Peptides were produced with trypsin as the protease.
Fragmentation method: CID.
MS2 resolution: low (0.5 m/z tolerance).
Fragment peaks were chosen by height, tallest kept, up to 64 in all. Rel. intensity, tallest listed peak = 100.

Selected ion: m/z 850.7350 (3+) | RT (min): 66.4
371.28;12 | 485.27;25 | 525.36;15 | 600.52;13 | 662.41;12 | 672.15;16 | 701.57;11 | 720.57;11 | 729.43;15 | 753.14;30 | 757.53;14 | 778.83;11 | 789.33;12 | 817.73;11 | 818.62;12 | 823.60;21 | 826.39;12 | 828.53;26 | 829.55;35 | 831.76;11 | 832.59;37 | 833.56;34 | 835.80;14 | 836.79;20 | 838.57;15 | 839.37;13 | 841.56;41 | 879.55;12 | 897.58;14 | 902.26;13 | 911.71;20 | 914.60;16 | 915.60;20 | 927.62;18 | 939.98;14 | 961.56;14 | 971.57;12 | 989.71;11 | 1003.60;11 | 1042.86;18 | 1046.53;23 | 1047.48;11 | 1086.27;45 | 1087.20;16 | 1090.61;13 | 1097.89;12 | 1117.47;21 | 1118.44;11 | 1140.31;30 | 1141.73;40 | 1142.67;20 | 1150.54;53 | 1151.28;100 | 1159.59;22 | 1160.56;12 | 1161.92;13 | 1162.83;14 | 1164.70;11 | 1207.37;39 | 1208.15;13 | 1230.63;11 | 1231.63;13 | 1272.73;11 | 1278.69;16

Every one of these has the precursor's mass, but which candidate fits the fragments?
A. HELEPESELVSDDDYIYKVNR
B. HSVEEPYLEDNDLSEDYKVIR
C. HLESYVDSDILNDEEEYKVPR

HLESYVDSDILNDEEEYKVPR, candidate C.

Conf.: near certain, 99%
Fragment assignments: y3 at 371.28, y8++ at 525.36, y5 at 662.41, b6 at 729.43, y12++ at 753.14, b7-H2O at 826.39, y15++ at 911.71, y17++ at 1042.86, b9 at 1046.53, b9 isotope at 1047.48, y18++ at 1086.27, b18++ at 1090.61, b19++ at 1140.31, y19++ at 1150.54, b10 at 1159.59, b10 isotope at 1160.56, y9 at 1164.70, y20++ at 1207.37, b11 at 1272.73, y10 at 1278.69